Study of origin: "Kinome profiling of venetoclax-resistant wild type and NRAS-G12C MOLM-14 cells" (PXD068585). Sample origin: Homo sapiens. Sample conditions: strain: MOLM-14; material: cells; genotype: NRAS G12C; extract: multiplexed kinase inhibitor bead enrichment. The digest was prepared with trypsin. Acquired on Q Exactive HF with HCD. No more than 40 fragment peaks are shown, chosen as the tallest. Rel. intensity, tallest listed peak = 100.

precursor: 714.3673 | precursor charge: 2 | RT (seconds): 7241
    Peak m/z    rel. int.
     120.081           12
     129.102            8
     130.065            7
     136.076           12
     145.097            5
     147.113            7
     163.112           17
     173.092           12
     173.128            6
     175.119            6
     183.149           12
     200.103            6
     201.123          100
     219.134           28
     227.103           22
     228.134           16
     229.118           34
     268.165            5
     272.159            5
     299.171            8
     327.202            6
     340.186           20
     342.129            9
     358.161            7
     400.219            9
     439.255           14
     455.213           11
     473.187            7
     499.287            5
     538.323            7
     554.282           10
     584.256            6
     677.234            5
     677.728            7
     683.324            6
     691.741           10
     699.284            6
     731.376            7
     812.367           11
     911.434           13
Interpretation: DIEDPEIVVQATV, 99%
Mods: none
Formula: C62H102N14O24
Calculated monoisotopic mass: 1426.7191 Da
Precursor error: +0.6 ppm
Explained intensity: 72%
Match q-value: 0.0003
Protein's organism: Homo sapiens
Order taken from the database: D1-I2, P5-E6, V9-A11, T12-V13
Assigned peaks: [(219.134, "y2+"), (229.118, "b2+"), (358.161, "b3+"), (473.187, "b4+"), (699.284, "b6+"), (812.367, "b7+"), (911.434, "b8+"), (272.159, "y3-H2O+"), (400.219, "y4-H2O+"), (499.287, "y5-H2O+"), (201.123, "a2+"), (145.097, "AT-CO internal"), (173.092, "AT internal"), (200.103, "QA internal"), (227.103, "PE internal"), (228.134, "VQ internal"), (299.171, "VQA internal"), (327.202, "VVQ internal"), (340.186, "PEI internal"), (342.129, "EDP internal"), (439.255, "PEIV internal"), (455.213, "IEDP internal"), (538.323, "PEIVV internal")]